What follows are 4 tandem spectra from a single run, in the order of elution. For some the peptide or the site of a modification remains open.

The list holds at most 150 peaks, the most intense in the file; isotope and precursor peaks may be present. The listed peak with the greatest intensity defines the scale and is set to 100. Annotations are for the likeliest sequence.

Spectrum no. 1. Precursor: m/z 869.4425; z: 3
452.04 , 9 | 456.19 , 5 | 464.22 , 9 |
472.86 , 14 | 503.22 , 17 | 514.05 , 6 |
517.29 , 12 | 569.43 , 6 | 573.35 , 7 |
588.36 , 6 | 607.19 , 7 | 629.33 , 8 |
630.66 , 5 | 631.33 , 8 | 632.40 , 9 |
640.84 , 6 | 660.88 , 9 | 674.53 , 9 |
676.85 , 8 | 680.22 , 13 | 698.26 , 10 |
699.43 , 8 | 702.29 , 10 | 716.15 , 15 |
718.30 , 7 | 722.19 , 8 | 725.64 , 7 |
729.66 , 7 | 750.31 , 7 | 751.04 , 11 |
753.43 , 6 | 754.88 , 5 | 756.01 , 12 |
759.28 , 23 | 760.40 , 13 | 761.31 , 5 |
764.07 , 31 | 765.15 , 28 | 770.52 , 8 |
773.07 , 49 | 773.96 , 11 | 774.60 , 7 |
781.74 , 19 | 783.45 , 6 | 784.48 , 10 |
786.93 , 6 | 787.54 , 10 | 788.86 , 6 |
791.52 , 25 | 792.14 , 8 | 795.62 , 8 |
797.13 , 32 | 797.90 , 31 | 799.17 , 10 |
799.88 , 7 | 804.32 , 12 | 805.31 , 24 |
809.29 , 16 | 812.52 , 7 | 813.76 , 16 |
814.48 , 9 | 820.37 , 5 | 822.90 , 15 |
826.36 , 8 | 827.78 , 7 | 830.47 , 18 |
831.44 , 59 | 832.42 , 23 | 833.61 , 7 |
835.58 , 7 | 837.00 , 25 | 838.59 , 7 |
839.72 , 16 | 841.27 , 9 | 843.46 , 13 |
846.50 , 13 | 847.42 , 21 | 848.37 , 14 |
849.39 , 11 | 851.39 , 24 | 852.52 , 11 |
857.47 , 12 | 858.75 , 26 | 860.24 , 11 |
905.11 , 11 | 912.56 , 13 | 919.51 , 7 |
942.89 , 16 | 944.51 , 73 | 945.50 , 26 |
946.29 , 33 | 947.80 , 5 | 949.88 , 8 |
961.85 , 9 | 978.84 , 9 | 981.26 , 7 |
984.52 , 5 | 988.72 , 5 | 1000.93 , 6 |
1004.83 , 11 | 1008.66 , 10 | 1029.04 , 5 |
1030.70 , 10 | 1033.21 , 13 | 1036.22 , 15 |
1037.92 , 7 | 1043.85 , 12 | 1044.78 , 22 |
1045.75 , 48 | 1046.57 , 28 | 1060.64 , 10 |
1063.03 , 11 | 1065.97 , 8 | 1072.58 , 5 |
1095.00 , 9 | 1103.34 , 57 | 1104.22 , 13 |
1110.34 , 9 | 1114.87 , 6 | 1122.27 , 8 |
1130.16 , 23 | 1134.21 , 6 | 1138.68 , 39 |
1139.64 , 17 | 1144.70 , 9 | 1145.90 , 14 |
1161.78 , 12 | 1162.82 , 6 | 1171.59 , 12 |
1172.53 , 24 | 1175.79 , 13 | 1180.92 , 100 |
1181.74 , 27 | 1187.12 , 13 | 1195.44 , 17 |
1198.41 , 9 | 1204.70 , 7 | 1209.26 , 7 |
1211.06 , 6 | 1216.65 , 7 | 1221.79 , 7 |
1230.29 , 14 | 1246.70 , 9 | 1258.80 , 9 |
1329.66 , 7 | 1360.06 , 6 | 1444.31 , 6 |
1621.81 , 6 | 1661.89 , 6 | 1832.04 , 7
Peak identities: 503.22 (y4) | 632.40 (y5 +E) | 831.44 (y7 +AQ) | 944.51 (y8 +L) | 472.86 (y8^2) | 1144.70 (y10 +TV) | 1258.80 (y11 +N) | 680.22 (y12^2 +T) | 716.15 (y13^2 +A) | 830.47 (y15^2 +ND) | 988.72 (y18^2 +STK) | 1045.75 (y19^2 +N) | 1103.34 (y20^2 +D) | 1138.68 (y21^2 +A) | 1195.44 (y22^2 +L) | 797.13 (y22^3) | 946.29 (b9) | 1060.64 (b10 +N) | 588.36 (b11^2 +D) | 1246.70 (b12 +A) | 674.53 (b13^2 +T) | 1661.89 (b16 +NTV) | 1180.92 (b22^2) | 1230.29 (b23^2 +V) | 1329.66 (b13-H2O) | 773.07 (b15-H2O^2 or y14^2) | 832.42 (y7 isotope) | 945.50 (y8 isotope)
ID: TDLADNSTKNDATNTVLAQEKEVK as its M+1 isotope
Match confidence: 0.95
Theoretical neutral mass: 2604.2879 Da
Backbone bonds with an ion: 17 of 23

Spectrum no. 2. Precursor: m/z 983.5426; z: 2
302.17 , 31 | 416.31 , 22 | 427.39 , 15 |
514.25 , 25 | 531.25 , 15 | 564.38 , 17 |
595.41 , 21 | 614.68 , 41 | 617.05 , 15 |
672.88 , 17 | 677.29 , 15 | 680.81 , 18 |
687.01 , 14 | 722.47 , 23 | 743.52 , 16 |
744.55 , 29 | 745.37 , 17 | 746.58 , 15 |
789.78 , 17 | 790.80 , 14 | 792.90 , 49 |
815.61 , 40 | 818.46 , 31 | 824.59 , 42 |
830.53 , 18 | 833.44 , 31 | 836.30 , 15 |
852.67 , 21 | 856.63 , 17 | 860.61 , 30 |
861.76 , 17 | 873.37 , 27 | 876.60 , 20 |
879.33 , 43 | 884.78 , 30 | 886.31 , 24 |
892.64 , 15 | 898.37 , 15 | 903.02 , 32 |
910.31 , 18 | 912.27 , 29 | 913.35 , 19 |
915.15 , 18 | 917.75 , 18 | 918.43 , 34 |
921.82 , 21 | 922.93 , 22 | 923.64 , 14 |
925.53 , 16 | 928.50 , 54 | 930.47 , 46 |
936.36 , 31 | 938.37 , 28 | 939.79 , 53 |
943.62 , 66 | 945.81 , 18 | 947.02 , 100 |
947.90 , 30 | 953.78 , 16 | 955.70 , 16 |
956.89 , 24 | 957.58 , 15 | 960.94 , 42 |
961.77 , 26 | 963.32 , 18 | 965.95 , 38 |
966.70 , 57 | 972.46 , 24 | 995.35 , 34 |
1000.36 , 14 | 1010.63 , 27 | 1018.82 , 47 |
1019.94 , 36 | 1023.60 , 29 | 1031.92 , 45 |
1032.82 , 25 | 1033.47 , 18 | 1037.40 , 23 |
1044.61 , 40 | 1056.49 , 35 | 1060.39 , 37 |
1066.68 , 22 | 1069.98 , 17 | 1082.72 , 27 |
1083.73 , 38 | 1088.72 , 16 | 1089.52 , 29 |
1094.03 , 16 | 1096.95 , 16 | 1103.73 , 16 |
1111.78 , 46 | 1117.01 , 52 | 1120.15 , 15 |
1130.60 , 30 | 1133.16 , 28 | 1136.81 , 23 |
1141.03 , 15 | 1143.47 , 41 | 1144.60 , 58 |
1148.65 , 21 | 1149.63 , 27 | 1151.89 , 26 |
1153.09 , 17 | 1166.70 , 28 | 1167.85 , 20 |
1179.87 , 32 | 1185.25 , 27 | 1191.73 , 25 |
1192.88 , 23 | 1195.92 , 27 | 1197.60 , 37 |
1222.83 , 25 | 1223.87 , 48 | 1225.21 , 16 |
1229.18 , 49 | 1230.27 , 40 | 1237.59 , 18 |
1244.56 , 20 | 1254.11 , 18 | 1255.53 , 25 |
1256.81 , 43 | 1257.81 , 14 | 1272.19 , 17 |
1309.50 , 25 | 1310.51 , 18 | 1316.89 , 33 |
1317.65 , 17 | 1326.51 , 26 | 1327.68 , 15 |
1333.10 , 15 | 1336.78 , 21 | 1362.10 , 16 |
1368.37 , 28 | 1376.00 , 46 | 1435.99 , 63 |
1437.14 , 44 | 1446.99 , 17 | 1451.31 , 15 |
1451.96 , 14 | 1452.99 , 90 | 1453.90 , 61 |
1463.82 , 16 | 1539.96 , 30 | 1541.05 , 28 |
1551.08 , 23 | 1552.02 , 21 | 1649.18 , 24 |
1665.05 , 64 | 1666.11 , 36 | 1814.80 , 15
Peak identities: 302.17 (y3 +PDA) | 416.31 (y4 +N) | 531.25 (y5 +D) | 744.55 (y7 +NV) | 815.61 (y8 +A) | 943.62 (y9 +K) | 1044.61 (y10 +T) | 1256.81 (y12 +IV) | 1452.99 (y14 +PV) | 1539.96 (y15 +S) | 876.60 (y17^2 +LV) | 427.39 (b4) | 1151.89 (b11) | 1222.83 (b12 +A) | 1435.99 (b14 +NV) | 1551.08 (b15 +D) | 1665.05 (b16 +N) | 925.53 (y9-H2O) | 745.37 (y7 isotope) | 1257.81 (y12 isotope) | 1437.14 (b14 isotope) | 1453.90 (y14 isotope) | 1541.05 (y15 isotope) | 1552.02 (b15 isotope) | 1666.11 (b16 isotope)
ID: TILVSPVIVTKANVDNPDA
Match confidence: 0.99
Theoretical neutral mass: 1965.0783 Da
Backbone bonds with an ion: 11 of 18
Peptide ends: one end was not made by the enzyme

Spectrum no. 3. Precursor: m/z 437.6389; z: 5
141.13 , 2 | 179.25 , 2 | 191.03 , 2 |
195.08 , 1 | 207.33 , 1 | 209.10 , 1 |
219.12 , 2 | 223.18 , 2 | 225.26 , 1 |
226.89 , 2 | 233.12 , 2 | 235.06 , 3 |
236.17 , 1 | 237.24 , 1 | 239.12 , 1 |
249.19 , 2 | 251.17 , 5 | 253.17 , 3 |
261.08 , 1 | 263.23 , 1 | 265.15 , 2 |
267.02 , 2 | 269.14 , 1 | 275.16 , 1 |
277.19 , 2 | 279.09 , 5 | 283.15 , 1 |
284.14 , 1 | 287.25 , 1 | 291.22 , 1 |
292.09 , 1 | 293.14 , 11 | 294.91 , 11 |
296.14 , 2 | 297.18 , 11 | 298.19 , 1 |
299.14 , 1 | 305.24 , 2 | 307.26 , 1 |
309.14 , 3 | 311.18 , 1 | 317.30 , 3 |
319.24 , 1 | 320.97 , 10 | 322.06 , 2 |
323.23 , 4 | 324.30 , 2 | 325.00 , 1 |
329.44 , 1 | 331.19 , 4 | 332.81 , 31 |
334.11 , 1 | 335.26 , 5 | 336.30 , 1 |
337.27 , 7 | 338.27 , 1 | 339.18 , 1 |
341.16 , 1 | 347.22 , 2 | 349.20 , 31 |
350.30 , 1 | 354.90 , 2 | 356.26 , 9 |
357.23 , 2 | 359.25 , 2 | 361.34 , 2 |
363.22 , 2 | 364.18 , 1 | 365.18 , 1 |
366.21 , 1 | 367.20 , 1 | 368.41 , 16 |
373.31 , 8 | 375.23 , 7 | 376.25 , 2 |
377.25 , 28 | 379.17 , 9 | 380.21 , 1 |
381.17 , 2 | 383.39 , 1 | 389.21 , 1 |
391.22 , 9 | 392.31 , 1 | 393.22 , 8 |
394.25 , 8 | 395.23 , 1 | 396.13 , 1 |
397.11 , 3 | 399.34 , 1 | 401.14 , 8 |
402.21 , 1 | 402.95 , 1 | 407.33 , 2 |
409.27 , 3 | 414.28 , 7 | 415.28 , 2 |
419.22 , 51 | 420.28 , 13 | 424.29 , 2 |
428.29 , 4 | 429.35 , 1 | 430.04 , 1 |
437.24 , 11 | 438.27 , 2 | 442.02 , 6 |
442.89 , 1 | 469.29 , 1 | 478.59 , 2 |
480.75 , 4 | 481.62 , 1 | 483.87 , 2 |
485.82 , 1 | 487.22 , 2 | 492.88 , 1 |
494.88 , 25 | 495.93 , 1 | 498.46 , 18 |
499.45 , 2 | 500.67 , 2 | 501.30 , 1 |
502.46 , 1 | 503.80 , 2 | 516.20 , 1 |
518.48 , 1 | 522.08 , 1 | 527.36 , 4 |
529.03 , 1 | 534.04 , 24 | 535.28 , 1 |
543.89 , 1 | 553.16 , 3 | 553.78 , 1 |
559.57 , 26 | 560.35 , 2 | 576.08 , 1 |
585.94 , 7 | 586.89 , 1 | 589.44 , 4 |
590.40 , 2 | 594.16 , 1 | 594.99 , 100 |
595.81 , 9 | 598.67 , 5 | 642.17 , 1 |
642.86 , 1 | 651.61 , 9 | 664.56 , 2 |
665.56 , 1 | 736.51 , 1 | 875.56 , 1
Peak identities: 317.30 (y3 +GLK) | 414.28 (y4 +P) | 527.36 (y5 +I) | 664.56 (y6 +H) | 332.81 (y6^2) | 368.41 (y7^2 +A) | 498.46 (y9^2 +LF) | 534.04 (y10^2 +A) | 356.26 (y10^3) | 294.91 (b5^2) | 494.88 (b9^2) | 559.57 (b10^2 +E) | 373.31 (b10^3) | 594.99 (b11^2 +A) | 651.61 (b12^2 +L) | 415.28 (y4 isotope) | 665.56 (y6 isotope)
ID: ALEHHSEAIEALFAHIPGLK as its M+1 isotope
Match confidence: 0.99
Theoretical neutral mass: 2182.1535 Da
Backbone bonds with an ion: 10 of 19

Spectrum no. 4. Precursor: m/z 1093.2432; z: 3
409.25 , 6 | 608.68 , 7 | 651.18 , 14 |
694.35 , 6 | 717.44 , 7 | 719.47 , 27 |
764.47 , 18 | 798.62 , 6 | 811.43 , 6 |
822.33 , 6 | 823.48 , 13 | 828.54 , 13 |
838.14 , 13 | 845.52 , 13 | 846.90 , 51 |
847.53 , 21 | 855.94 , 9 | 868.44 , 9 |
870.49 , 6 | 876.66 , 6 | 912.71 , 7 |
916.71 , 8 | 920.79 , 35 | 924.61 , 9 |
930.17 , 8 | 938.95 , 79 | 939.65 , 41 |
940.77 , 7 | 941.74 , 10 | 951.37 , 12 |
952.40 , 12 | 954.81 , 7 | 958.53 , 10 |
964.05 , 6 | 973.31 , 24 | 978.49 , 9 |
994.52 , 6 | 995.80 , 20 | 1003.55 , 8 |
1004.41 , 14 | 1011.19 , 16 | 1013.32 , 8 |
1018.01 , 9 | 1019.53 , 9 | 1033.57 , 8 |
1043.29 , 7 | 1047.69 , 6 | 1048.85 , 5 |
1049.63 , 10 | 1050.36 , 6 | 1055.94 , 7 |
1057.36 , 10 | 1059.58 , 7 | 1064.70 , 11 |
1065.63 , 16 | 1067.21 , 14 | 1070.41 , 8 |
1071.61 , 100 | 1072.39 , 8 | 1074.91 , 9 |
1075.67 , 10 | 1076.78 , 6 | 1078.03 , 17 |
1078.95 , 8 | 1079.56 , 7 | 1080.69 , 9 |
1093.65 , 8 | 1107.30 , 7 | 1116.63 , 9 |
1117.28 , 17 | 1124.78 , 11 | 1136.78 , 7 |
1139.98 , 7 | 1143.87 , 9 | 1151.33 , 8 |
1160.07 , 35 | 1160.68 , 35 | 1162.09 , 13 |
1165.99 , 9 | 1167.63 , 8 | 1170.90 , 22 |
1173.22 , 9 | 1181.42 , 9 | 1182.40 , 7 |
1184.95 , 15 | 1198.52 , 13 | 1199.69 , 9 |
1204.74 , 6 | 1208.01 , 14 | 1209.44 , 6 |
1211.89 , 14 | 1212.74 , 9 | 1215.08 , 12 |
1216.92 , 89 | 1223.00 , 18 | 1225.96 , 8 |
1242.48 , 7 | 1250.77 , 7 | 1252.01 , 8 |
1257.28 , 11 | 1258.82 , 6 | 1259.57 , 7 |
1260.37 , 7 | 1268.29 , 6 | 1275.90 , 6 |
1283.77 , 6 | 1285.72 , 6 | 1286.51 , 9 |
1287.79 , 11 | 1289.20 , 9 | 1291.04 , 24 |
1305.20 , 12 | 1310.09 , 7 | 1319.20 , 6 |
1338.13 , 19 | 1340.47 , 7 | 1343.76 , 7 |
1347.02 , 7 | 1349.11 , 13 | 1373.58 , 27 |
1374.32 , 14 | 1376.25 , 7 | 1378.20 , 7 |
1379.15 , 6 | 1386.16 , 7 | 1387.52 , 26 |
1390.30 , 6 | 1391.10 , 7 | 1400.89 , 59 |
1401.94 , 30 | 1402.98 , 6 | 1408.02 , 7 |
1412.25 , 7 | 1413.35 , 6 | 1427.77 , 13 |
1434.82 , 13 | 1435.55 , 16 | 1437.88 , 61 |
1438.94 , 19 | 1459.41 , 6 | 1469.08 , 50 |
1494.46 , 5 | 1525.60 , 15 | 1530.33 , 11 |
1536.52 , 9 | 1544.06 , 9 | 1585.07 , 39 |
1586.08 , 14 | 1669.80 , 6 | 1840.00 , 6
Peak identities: 764.47 (y6) | 1124.78 (y9 +FNV) | 1211.89 (y10 +S) | 1437.88 (y12 +PE) | 798.62 (y14^2 +GT) | 846.90 (y15^2 +P) | 938.95 (y17^2 +PS) | 995.80 (y18^2 +I) | 1059.58 (y19^2 +K) | 1116.63 (y21^2 +GG) | 1160.07 (y22^2 +S) | 1216.92 (y23^2 +I) | 1387.52 (y26^2 +NNI) | 1469.08 (y27^2 +Y) | 1525.60 (y28^2 +L) | 845.52 (b7) | 958.53 (b8 +I) | 1287.79 (b12) | 1400.89 (b13 +I) | 1585.07 (b15 +PS) | 1840.00 (b18 +PGT) | 920.79 (b18^2) | 1033.57 (b20^2 +PE) | 1257.28 (b24^2) | 828.54 (b7-NH3) | 1208.01 (b23^2 or y23-H2O^2) | 1212.74 (y10 isotope) | 1401.94 (b13 isotope) | 1438.94 (y12 isotope) | 1586.08 (b15 isotope)
ID: NLLYNNIISGGKIPSPGTPESFNVLAYELR as its M+1 isotope
Match confidence: 0.75
Also possible: NLLYNNIISGGKIPSPGTPESFN[+0.9840]VLAYELR (confidence 0.15)
The 1 Da shift has two readings: isotope or deamidation.

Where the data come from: The study's record names Mesomycoplasma hyopneumoniae J and Mesomycoplasma hyopneumoniae 7448. The study compares proteome responses to heat and oxidative stress between a pathogenic (7448) and a non-pathogenic (J) strain of Mycoplasma hyopneumoniae. Cultures of each strain were grown under control or stress conditions, with biological replicates each analysed twice by LC-MS/MS. The sample: strain: 7448; treatment: control (no stress). The peptides come from proteins digested with trypsin. The instrument was LTQ Orbitrap Elite, and the fragmentation method was CID. Fragment m/z values are accurate only to about 0.5.